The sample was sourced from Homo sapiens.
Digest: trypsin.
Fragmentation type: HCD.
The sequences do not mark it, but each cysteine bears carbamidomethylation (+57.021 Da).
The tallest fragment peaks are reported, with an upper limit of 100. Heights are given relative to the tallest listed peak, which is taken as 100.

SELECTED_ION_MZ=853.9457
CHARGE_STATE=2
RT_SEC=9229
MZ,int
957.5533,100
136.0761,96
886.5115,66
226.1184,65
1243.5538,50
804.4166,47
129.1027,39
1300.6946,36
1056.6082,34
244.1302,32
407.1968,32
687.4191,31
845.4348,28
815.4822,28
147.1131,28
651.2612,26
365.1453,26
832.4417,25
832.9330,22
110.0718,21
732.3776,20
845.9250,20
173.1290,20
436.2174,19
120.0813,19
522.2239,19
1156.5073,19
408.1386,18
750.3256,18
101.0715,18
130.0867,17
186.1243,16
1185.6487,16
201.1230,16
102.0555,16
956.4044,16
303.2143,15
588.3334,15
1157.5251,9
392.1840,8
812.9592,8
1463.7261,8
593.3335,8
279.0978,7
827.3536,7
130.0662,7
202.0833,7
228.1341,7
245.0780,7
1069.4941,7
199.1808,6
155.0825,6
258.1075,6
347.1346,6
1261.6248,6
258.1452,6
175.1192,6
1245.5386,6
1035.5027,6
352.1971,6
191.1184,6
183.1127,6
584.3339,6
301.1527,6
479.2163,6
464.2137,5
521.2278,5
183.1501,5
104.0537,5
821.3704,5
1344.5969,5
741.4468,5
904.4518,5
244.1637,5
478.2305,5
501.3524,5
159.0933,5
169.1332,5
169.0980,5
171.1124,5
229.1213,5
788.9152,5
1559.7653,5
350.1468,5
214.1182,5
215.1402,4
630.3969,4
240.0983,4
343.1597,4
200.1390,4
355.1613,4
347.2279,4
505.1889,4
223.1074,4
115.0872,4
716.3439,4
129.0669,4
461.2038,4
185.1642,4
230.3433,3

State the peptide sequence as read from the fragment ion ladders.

Precursor m/z = 853.9457, charge = 2+, neutral mass = 1705.877 Da.

y series from the C-terminal end, starting value H2O + H+ (19.018):
y1 147.1131: +128.0953 = K
y2 303.2143: +156.1012 = R
y4 501.3524: +198.1381 = perhaps V + V
y5 630.3969: +129.0445 = E
y6 687.4191: +57.0222 = G
y7 815.4822: +128.0631 = Q
y8 886.5115: +71.0293 = A
y9 957.5533: +71.0418 = A
y10 1056.6082: +99.0549 = V
y11 1185.6487: +129.0405 = E
y12 1300.6946: +115.0459 = D
The last y ion falls 406.19 short of MH+, which corresponds to an open gap

Reading the b ions from the N-terminus, with a proton (1.007) as the start:
b2 244.1302: +243.1229 = a gap (could be D + K, or R + S, in either order)
b3 407.1968: +163.0666 = Y
b4 522.2239: +115.0271 = D
b5 651.2612: +129.0373 = E
b6 750.3256: +99.0644 = V
b7 821.3704: +71.0448 = A

Sequence with mass gaps: {243.1229}YDEVAAQGE{198.1381}RK.

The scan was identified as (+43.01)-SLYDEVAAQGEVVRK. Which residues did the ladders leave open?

(+43.01)-SL accounts for the 243.1229 gap (calc. 243.122).
VV accounts for the 198.1381 gap (calc. 198.137).
Its calculated mass is 1705.864 Da, and the precursor gives 1705.877.

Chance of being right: 99%
Identified fragments: {"imm. Q": 101.0715, "imm. E": 102.0555, "y1-H2O+": 129.1027, "y1-NH3+": 130.0867, "imm. Y": 136.0761, "y1+": 147.1131, "int VA": 171.1124, "b2-H2O+": 226.1184, "b2+": 244.1302, "int DE": 245.0780, "int YD": 279.0978, "y2+": 303.2143, "int LYD": 392.1840, "b3+": 407.1968, "int YDE": 408.1386, "y4+": 501.3524, "int LYDE": 521.2278, "b4+": 522.2239, "y11-H2O++": 584.3339, "y11++": 593.3335, "y5+": 630.3969, "b5+": 651.2612, "y6+": 687.4191, "y13++": 732.3776, "b6+": 750.3256, "y14++": 788.9152, "y7+": 815.4822, "b7+": 821.3704, "p-NH3++": 845.4348, "y8+": 886.5115, "y9+": 957.5533, "y10+": 1056.6082, "y11+": 1185.6487, "y12+": 1300.6946, "y13+": 1463.7261}